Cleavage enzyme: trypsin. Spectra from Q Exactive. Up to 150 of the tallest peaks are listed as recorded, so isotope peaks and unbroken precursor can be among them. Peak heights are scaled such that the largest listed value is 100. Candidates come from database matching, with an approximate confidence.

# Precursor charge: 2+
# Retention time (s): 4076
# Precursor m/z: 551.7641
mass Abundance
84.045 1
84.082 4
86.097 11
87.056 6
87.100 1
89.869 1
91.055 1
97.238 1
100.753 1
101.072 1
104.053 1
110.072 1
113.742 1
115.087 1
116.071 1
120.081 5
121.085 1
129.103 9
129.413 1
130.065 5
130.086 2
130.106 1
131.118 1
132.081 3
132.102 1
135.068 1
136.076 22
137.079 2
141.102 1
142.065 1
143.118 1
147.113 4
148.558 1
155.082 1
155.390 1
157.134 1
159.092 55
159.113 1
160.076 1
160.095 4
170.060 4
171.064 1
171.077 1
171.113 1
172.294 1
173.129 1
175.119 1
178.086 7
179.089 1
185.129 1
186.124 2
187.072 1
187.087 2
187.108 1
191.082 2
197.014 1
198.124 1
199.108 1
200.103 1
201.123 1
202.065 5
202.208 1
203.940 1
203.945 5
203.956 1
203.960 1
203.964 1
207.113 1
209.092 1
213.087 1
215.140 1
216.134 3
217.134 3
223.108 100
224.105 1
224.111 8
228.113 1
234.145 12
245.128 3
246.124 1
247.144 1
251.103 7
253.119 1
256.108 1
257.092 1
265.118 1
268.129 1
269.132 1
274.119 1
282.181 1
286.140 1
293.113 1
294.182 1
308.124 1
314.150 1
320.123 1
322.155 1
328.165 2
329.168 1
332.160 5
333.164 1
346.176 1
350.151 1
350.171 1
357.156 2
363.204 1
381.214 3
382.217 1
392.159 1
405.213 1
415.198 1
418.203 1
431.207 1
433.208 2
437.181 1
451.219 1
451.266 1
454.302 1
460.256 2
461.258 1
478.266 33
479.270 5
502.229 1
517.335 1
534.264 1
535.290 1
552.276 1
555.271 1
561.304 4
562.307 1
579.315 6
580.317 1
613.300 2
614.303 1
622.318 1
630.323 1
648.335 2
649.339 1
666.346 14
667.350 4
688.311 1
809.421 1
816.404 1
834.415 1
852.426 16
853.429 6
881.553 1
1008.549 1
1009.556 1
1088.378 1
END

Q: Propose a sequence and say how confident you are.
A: SYWSTPFSK
Posterior probability: 99%

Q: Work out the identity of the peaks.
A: 84.082 = imm(K-17); 120.081 = imm(F); 121.085 = imm(F) isotope; 129.103 = y1-18; 130.086 = y1-17; 136.076 = imm(Y); 137.079 = imm(Y) isotope; 147.113 = y1; 159.092 = imm(W); 160.095 = imm(W) isotope; 171.113 = internal TP-28; 199.108 = internal TP; 216.134 = y2-18; 217.134 = internal PF-28; 223.108 = a2; 224.111 = a2 isotope; 234.145 = y2; 245.128 = internal PF; 246.124 = internal WS-28; 251.103 = b2; 256.108 = internal WS-18; 268.129 = internal STP-18; 269.132 = internal STP-18 isotope; 274.119 = internal WS; 286.140 = internal STP; 314.150 = internal PFS-18; 322.155 = internal YW-28; 328.165 = internal TPF-18; 329.168 = internal TPF-18 isotope; 332.160 = internal PFS; 333.164 = internal PFS isotope; 346.176 = internal TPF; 350.151 = internal YW; 363.204 = y3-18; 381.214 = y3; 382.217 = y3 isotope; 418.203 = y7-17(2+); 433.208 = internal STPF; 437.181 = b3; 460.256 = y4-18; 461.258 = y4-18 isotope; 478.266 = y4; 479.270 = y4 isotope; 561.304 = y5-18; 562.307 = y5-18 isotope; 579.315 = y5; 580.317 = y5 isotope; 648.335 = y6-18; 649.339 = y6-18 isotope; 666.346 = y6; 667.350 = y6 isotope; 834.415 = y7-18; 852.426 = y7; 853.429 = y7 isotope

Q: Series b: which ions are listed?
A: b2 and b3.

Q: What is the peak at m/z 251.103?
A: The peak at m/z 251.103 belongs to b2, i.e. the first 2 residues (SY), charge 1+.

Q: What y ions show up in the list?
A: y1, y2, y3, y4, y5, y6 and y7.